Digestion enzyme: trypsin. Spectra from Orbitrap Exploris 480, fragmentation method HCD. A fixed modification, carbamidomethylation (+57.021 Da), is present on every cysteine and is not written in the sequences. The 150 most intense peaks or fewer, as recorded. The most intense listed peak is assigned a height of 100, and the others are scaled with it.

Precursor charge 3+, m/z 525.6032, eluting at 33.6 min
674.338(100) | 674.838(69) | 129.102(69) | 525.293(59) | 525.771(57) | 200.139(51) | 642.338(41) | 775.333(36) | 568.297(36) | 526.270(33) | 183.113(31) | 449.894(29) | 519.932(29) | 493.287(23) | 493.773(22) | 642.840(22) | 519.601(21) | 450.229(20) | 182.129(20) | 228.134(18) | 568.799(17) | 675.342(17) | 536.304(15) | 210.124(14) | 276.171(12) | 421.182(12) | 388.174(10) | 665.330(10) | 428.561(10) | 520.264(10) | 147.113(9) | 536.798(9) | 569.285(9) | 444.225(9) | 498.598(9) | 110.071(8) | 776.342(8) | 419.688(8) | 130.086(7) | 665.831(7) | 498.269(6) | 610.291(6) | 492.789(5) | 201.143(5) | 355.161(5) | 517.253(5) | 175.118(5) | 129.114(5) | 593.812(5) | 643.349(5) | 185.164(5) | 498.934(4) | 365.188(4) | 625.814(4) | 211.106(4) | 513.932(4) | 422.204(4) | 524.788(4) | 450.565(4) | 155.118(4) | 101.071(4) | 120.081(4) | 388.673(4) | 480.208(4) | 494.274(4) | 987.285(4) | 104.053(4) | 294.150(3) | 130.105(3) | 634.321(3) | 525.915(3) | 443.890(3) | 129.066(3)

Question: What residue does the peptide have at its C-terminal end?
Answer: Residue: lysine (K).

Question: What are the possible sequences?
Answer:
1. QVPDTRNVGKDAM(ox)K | 0.99

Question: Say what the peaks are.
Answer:
mz,ion
674.338,y12++
674.838,y12++ 13C
129.102,y1-H2O+
200.139,a2+
642.338,y12-CH4SO++
568.297,y10++
449.894,y12+++
519.932,precursor-NH3+++
642.840,y12-CH4SO++ 13C
519.601,precursor-H2O+++
450.229,y12+++ 13C
228.134,b2+
568.799,y10++ 13C
675.342,y12++ 13C2
536.304,y10-CH4SO++
210.124,b2-H2O+
665.330,y6+
520.264,precursor-NH3+++ 13C
147.113,y1+
130.086,y1-NH3+
201.143,a2+ 13C
129.114,immonium R
593.812,y11-CH4SO++
365.188,y3+
625.814,y11++
211.106,b2-NH3+
422.204,b4-H2O+
450.565,y12+++ 13C2
101.071,a1+
480.208,y4+
104.053,immonium M
294.150,y2+
130.105,y1-H2O+ 13C